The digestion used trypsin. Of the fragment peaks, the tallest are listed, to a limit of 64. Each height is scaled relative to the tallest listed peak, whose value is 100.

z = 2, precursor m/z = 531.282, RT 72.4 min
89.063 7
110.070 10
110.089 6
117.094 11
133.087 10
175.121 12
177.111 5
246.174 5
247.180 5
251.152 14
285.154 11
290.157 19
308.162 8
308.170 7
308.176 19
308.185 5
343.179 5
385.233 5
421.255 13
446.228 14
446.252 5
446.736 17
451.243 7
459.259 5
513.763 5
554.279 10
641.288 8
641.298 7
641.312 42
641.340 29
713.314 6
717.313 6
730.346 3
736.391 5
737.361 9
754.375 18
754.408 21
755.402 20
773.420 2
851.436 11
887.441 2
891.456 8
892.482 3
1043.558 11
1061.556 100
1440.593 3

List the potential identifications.
* GLHLSQHNR (prob. 99%)

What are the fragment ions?
110.070 [H immonium], 175.121 [y1], 290.157 [b3-18], 308.170 [b3], 421.255 [b4], 446.228 [y7^2+], 554.279 [y4], 641.312 [y5], 736.391 [y6-18], 737.361 [y6-17], 754.408 [y6], 755.402 [b7-18], 773.420 [b7], 887.441 [b8], 891.456 [y7], 1061.556 [prec]

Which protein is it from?
Restriction endonuclease subunit R (HGK51_06540, A0ABD7CDJ3, Helicobacter pylori), residues 35 to 43 (shared; other genes: 14).

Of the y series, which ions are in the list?
y1, y4, y5, y6 and y7.

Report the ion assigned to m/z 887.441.
For m/z 887.441, the assignment is b8: the first 8 residues (GLHLSQHN), charge 1+.

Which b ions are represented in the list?
b3, b4, b7 and b8.